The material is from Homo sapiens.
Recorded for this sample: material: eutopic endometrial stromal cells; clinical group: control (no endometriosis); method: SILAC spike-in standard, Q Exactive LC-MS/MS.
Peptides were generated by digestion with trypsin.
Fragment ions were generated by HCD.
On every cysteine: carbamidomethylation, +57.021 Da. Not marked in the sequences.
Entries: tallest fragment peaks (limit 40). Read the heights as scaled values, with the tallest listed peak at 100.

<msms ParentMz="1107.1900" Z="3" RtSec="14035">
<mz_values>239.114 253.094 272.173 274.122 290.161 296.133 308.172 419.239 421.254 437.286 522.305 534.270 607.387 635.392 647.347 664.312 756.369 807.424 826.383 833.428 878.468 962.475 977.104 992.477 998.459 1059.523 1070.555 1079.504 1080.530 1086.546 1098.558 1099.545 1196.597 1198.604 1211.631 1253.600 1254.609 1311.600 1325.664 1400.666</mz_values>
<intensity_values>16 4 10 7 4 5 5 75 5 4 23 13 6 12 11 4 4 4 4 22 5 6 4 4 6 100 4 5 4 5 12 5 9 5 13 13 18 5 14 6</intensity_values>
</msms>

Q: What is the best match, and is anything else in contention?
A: LITHGLGGEGYLNFM(ox)GNEFGHPEWLDFPR
Estimated confidence: almost certain, 99%

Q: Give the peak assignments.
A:
239.114: internal TH
272.173: y2
296.133: internal THG
308.172: internal HGL
419.239: y3
522.305: b5
534.270: y4
607.387: a6
635.392: b6
647.347: y5
756.369: y12-H2O²⁺
833.428: y6
878.468: b9
962.475: y7
1059.523: y8
1070.555: a11
1080.530: b11-H2O
1098.558: b11
1196.597: y9
1211.631: b12
1253.600: y10
1254.609: y10 isotope
1325.664: b13
1400.666: y11

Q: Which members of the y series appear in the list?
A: y2, y3, y4, y5, y6, y7, y8, y9, y10 and y11.